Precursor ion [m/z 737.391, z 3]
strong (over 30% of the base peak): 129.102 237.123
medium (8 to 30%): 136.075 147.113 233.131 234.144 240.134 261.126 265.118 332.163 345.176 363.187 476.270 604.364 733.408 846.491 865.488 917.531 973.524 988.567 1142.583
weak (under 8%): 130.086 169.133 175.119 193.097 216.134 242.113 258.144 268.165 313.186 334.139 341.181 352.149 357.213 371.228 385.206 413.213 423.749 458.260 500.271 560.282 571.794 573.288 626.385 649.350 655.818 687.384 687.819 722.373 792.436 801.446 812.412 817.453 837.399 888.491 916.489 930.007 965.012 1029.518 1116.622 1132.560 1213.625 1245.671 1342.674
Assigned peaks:
- y1, 147.113
- y2, 234.144
- y3, 363.187
- y4, 476.270
- y5, 604.364
- y6, 733.408
- y7, 846.491
- y7(2+), 423.749
- y8, 917.531
- y9, 988.567
- y10, 1116.622
- y11, 1245.671
- y12(2+), 687.384
- y14(2+), 801.446
- y15(2+), 865.488
- y16(2+), 930.007
- y17(2+), 973.524
- y17(3+), 649.350
- b2, 265.118
- b3, 352.149
- b6, 722.373
- b7, 837.399
- y1-H2O, 129.102
- y1-NH3, 130.086
- y2-H2O, 216.134
- y3-H2O, 345.176
- y4-H2O, 458.260
- y14-H2O(2+), 792.436
- y17-NH3(2+), 965.012
- b3-H2O, 334.139
- a2, 237.123
- internal-EK-H2O, 240.134
- internal-EK, 258.144
- internal-KLD, 357.213
- internal-EKL, 371.228
- internal-AALE, 385.206
- internal-EKIE, 500.271
- immonium Y, 136.075
Possible sequences:
#1 TYSEKLDKEQAALEKIESK (0.99)
Modifications: none; Share of listed intensity explained: 72%; Cleavages seen: 17 of 18; From protein: Coiled-coil domain-containing protein 93 (CCDC93, Q567U6); Species: Homo sapiens; Precursor neutral mass: 2209.151 Da

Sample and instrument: Sample source (organism): Homo sapiens. Sample details: clinical group: histologically normal; time: fetal; material: heart; extract: basic reversed-phase peptide fractionation; method: basic reversed-phase fractionation, LTQ Orbitrap Elite; fraction: 06. Digestion was done with trypsin. Peptides were fragmented with HCD.